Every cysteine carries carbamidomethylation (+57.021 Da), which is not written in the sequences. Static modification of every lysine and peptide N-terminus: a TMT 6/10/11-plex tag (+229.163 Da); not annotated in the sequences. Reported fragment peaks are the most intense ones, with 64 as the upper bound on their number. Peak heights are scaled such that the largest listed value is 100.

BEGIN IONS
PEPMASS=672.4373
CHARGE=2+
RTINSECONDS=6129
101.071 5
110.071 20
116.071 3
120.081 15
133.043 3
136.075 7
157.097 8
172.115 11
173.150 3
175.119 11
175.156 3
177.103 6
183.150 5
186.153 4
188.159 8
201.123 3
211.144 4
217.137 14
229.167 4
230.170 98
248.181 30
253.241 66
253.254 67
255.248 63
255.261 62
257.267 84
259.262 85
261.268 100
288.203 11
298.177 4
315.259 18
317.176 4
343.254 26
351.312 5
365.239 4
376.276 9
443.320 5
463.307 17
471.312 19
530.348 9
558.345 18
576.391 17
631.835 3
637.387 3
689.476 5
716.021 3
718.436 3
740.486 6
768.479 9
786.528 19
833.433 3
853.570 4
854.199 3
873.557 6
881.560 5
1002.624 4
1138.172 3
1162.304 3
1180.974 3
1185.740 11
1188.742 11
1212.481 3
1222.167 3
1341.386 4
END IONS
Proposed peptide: LQSPILSK, 99%
Formula: C56[13C]8H112N12[15N]2O16; Cleavages seen: 7 of 7; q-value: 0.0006; Protein's organism: Mytilus galloprovincialis
Peak assignments:
Imm-Q	101.071
intact tag	230.170
a1+	315.259
b1+	343.254
y1+	376.276
a2+	443.320
y2+	463.307
b2+	471.312
a3+	530.348
b3+	558.345
y3+	576.391
b4-H2O+	637.387
y4+	689.476
a5+	740.486
b5+	768.479
y5+	786.528
a6+	853.570
y6+	873.557
b6+	881.560

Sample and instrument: The sample under study is from Mytilus galloprovincialis. Experimental condition: material: oocytes; multiplexed conditions: seawater control, DMSO 1.5 M, ethylene glycol 1.5 M, each cryoprotectant with flash freezing or monitored slow freezing; fraction: 8. Proteins were cut into peptides with trypsin. Instrument = LTQ Orbitrap Elite.